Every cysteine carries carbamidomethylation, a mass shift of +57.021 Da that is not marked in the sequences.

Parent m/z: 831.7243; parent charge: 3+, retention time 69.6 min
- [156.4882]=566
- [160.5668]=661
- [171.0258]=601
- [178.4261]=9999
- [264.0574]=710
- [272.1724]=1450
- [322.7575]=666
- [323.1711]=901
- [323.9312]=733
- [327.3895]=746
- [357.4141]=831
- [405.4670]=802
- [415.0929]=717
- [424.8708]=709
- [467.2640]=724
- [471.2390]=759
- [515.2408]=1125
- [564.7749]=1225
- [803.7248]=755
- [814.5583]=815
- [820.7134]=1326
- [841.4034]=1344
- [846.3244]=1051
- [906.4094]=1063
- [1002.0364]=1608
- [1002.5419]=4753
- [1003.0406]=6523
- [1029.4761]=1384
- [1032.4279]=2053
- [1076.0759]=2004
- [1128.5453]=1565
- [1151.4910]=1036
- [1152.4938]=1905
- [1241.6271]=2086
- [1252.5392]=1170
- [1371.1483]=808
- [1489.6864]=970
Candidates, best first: {"DQTIRFDH(ox)VITNMNNNYEPR": "outside chance"}
Fragment matches: b(10) = 1241.6271, b(9) = 1128.5453, y(2) = 272.1724, b(8) = 1029.4761, b(9)++ = 564.7749, y(10) = 1252.5392, b(8)++ = 515.2408, y(7) = 906.4094, y(9) = 1151.4910, internal H(ox)VIT = 467.2640

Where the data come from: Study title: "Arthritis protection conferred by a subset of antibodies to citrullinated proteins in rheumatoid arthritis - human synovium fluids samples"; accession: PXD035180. The sample was sourced from Homo sapiens. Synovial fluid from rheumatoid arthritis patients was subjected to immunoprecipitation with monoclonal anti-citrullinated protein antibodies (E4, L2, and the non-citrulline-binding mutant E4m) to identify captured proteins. For digestion, trypsin was used. How were the spectra acquired? On Orbitrap Fusion Lumos, using HCD.